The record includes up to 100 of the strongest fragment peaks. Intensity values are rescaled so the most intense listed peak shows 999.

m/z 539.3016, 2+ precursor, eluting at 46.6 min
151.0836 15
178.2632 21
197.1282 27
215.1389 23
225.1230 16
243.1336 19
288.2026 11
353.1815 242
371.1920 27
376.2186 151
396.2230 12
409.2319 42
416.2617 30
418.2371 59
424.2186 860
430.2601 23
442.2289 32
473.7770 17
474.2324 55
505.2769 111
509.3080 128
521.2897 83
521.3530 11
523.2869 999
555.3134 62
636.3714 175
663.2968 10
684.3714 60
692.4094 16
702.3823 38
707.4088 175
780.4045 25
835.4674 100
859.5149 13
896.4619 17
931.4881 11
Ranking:
  EIQAIFTQK	0.99
Modifications: none
Calculated mass: 1076.5866 Da
Error: +1.9 ppm
Bond coverage: 6 of 8
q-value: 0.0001
Residues whose order the peaks leave open: E1-I2, T7-Q8
Matched peaks: 215.1389 = a2 | 225.1230 = b2-H2O | 243.1336 = b2 | 353.1815 = b3-H2O | 371.1920 = b3 | 376.2186 = y3 | 409.2319 = y7-H2O++ | 418.2371 = y7++ | 424.2186 = b4-H2O | 442.2289 = b4 | 505.2769 = y4-H2O | 523.2869 = y4 | 555.3134 = b5 | 636.3714 = y5 | 684.3714 = b6-H2O | 702.3823 = b6 | 707.4088 = y6 | 835.4674 = y7 | 931.4881 = b8

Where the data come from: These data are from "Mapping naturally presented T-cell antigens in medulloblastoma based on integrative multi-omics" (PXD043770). Derived from Homo sapiens. Conditions of this sample: material: brain tumor tissue; clinical group: medulloblastoma; extract: HLA class I immunoprecipitation (W6/32). There was no protease digestion in this experiment. Setup: Orbitrap Fusion Lumos, CID.